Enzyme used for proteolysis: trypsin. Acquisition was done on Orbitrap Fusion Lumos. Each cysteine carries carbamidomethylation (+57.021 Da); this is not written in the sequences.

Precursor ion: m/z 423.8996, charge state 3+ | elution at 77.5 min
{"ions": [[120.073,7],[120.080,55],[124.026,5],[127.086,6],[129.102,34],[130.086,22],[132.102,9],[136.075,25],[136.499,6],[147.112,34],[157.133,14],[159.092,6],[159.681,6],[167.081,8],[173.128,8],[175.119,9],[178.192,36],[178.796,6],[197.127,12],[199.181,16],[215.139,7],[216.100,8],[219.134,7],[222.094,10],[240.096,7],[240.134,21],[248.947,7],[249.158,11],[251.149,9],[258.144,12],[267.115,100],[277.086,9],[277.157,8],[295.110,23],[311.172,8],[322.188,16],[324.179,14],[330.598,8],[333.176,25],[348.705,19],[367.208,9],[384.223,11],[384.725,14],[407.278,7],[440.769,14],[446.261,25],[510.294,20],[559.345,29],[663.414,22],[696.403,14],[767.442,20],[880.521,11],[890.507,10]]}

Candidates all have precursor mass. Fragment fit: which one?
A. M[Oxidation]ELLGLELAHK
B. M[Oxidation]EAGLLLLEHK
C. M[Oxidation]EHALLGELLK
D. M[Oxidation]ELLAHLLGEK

The answer is D. Matching the b and y ions to the spectrum gives 6 for A, 2 for B, 3 for C and 11 for D.

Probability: 0.99
Peaks accounted for:
mz,ion
129.102,y1-H2O
130.086,y1-NH3
147.112,y1
258.144,y2-H2O
277.086,b2
322.188,internal-LAH
333.176,y3
348.705,y6++
384.223,y7++
440.769,y8++
446.261,y4
510.294,b5-CH4SO
559.345,y5
696.403,y6
767.442,y7
880.521,y8